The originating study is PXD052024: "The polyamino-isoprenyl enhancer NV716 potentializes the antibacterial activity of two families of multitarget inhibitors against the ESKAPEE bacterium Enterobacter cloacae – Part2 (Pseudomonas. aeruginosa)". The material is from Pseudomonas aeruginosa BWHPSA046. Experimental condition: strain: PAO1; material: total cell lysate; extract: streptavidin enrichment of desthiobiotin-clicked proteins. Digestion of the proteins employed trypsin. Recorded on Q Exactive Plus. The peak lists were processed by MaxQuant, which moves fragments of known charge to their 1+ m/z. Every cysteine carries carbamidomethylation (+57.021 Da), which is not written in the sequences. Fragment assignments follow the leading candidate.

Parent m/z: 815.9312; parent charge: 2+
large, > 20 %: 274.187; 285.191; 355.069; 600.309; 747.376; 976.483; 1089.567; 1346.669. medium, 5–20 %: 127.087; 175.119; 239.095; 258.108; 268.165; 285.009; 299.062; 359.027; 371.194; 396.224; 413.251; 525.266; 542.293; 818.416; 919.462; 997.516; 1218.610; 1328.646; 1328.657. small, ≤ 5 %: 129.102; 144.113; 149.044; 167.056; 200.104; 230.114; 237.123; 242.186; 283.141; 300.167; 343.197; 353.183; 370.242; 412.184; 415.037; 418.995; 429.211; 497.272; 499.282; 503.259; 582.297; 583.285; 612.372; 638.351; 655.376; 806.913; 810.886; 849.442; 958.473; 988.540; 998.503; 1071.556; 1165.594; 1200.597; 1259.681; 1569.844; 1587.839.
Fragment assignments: 175.119: y1; 230.114: int. GTA; 258.108: int. QE; 268.165: b2-17; 274.187: y2; 285.191: b2; 300.167: int. K[+43.0058]Q; 343.197: int. IGTA; 353.183: int. QEI-18; 371.194: int. QEI; 396.224: b3-17; 413.251: b3; 429.211: y4-17; 503.259: y5; 525.266: b4-17; 542.293: b4; 582.297: y6-18; 583.285: y6-17; 600.309: y6; 638.351: b5-17; 655.376: b5; 747.376: y7; 818.416: y8; 919.462: y9; 958.473: y10-18; 976.483: y10; 1071.556: y11-18; 1089.567: y11; 1200.597: y12-18; 1218.610: y12; 1328.657: y13-18; 1346.669: y13
Call: IK[+43.0058]QEIGTAFPGGDVR
Match probability: 90%
Elemental formula: C71H115N21O23
Mass error: +0.2 ppm
Intensity explained: 76%
Bonds covered: 11 of 14
Protein match: Cell shape-determining protein MreB (mreB, A0A071KWP5)
Location: 216-230
Species: Pseudomonas aeruginosa
Order not fixed by the main ion series: I1-K2, G11-D13